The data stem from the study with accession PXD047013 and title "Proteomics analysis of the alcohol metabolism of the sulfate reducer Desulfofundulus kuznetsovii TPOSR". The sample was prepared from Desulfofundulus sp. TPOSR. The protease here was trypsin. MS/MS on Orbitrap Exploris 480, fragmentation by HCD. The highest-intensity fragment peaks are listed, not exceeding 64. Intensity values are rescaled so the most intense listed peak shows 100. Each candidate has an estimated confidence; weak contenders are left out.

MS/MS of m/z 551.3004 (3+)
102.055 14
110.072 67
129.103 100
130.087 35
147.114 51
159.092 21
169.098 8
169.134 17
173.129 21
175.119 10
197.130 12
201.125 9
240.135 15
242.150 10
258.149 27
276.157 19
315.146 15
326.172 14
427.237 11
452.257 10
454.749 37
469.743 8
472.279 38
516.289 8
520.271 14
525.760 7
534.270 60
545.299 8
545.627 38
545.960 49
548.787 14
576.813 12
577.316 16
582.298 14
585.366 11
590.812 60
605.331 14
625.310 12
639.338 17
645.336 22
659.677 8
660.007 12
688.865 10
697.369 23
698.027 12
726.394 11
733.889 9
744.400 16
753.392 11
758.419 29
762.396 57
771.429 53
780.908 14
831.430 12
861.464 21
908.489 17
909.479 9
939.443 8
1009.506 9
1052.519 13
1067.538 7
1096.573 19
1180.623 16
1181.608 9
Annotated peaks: y1 at 147.114, y2 at 276.157, y4 at 472.279, y5 at 585.366, y7 at 771.429, y8 at 908.489, y8 2+ at 454.749, y10 at 1096.573, y10 2+ at 548.787, y11 2+ at 605.331, y13 2+ at 733.889, y14 2+ at 762.396, b7 at 744.400, b9 2+ at 469.743, b10 at 1067.538, b10 2+ at 534.270, b11 at 1180.623, b11 2+ at 590.812, b12 2+ at 639.338, b13 2+ at 688.865, b14 2+ at 753.392, y1-H2O at 129.103, y1-NH3 at 130.087, y2-H2O at 258.149, y6-NH3 at 697.369, b2-NH3 at 169.098, b3-NH3 at 240.135, b7-H2O at 726.394, b10-NH3 2+ at 525.760, b11-NH3 2+ at 582.298, precursor-H2O 3+ at 545.299, precursor-NH3 3+ at 545.627, internal-PV-CO at 169.134, internal-LS-CO at 173.129, internal-PV at 197.130, internal-LS at 201.125, internal-GAW at 315.146, internal-PVE at 326.172, imm. E at 102.055, imm. H at 110.072, imm. W at 159.092, precursor-NH3 3+ iso1 at 545.960
Candidates, best first:
* KGAWLSTHGELPVEK - secure
Monoisotopic mass: 1650.8730 Da; Precursor mass error: +3.9 ppm; Matched intensity: 79%; Bond coverage: 12 of 14; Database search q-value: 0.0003; Neutral mass: 1650.879 Da; Order not shown by the fragments: A3-W4, S6-T7